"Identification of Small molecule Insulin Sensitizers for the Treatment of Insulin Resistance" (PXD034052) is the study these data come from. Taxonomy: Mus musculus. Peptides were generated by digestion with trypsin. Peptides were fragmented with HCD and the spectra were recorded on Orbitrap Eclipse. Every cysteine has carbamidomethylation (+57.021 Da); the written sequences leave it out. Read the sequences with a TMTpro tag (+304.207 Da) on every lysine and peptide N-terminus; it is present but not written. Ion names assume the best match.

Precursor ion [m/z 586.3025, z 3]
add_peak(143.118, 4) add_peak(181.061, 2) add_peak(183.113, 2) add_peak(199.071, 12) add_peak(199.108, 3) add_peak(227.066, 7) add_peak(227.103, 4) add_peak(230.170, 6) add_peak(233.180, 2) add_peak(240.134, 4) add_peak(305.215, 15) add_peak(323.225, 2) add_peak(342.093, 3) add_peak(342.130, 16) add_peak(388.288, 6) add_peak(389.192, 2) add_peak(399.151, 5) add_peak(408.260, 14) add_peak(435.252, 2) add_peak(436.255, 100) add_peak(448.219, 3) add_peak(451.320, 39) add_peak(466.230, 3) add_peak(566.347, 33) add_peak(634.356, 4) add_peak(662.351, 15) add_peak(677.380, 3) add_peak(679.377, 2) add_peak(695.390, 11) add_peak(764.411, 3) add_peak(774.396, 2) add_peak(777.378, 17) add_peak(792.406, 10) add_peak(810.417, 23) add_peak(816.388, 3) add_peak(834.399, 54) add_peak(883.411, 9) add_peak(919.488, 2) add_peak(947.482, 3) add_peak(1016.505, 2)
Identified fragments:
ion	m/z
y1	451.320
y2	566.347
y3	695.390
y4	810.417
b1	436.255
b3	662.351
b4	777.378
b5	834.399
b6	947.482
y3-H2O	677.380
y4-H2O	792.406
b5-H2O	816.388
a1	408.260
a3	634.356
a6	919.488
int. PE-CO	199.108
int. PE	227.103
int. PED	342.130
int. PEDG	399.151
cleaved tag	305.215
Matches: {"MPEDGLS(fo)EDK": "90%"}
Mods: formylation on S7
Monoisotopic mass: 1755.8846 Da
Error: +0.6 ppm
Share of listed intensity explained: 83%
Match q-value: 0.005
Protein: Caldesmon 1 (Cald1, E9QA15)
Species: Mus musculus
Precursor neutral mass: 1755.886 Da
Residues the ladder does not order: P2-E3